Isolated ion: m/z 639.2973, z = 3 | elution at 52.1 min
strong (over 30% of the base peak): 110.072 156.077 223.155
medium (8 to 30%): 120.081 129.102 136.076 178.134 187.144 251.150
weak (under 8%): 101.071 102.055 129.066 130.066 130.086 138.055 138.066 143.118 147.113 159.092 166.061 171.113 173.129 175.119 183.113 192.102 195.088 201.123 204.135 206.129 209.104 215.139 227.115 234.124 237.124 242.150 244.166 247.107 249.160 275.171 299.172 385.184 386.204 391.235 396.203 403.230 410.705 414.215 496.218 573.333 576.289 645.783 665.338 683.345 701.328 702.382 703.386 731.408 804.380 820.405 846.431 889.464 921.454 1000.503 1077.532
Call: HLYTADM(+15.99)FTHGIQSAAH
Chance of being right: 99%
PTMs: oxidation on M7 | Molecular formula: C84H122N24O26S | Calculated mass: 1914.8683 Da | Error: +0.9 ppm | Matched intensity: 67% | Backbone bonds with an ion: 10 of 16 | Protein: Thioredoxin domain-containing protein 5 (TXNDC5, Q8NBS9) | Taxon: Homo sapiens | Measured neutral mass: 1914.870 Da
Peak annotations: Q immonium (101.071); H immonium (110.072); F immonium (120.081); Y immonium (136.076); y1-H2O (138.066); internal GI-CO (143.118); y1 (156.077); internal GI (171.113); internal HG (195.088); y2-H2O (209.104); a2 (223.155); y2 (227.115); internal IQ (242.150); b2 (251.150); internal GIQ (299.172); y4 (385.184); internal GIQS (386.204); b3-H2O (396.203); y8 2+ (410.705); b3 (414.215); y5-NH3 (496.218); b11 2+ (645.783); y7-H2O (665.338); y7 (683.345); b6 (701.328); y8 (820.405); y9 (921.454)

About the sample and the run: The sample was obtained from Homo sapiens. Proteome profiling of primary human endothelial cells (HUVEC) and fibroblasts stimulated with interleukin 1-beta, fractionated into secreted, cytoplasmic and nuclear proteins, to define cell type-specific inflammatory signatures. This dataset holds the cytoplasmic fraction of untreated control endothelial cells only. Sample details: strain: HUVEC (primary human umbilical vein endothelial cells); material: endothelial cells; extract: cytoplasmic protein fraction; treatment: untreated control; method: Q Exactive, data-dependent acquisition, label-free. MS/MS fragmentation: HCD.